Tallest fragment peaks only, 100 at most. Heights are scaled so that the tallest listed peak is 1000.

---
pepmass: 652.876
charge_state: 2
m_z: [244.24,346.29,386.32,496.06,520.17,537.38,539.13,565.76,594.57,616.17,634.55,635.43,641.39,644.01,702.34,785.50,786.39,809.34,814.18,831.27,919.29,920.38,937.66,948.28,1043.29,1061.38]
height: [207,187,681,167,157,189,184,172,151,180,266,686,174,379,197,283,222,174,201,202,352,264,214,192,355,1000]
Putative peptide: VGSYLLDTVIPK 90%
PTMs: none
Chemical formula: C61H101N13O18
Explained intensity: 37%
Cleavages seen: 3 of 11
Observed mass: 1303.737 Da
Peak assignments: [(785.50, "y7"), (1061.38, "y9"), (520.17, "b5"), (948.28, "b9"), (539.13, "y5-H2O"), (565.76, "y10-H2O++"), (831.27, "b8-H2O"), (244.24, "y2 or b3"), (644.01, "parent-H2O++")]

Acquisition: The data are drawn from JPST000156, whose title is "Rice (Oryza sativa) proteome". In terms of species, the sample is from Oryza sativa. Conditions of this sample: material: undifferentiated cultured cells; extract: tryptic digest. The peptides come from proteins digested with trypsin. The mass spectrometer used for acquisition was LTQ Orbitrap. The fragment scans are low resolution (about ±0.5 m/z).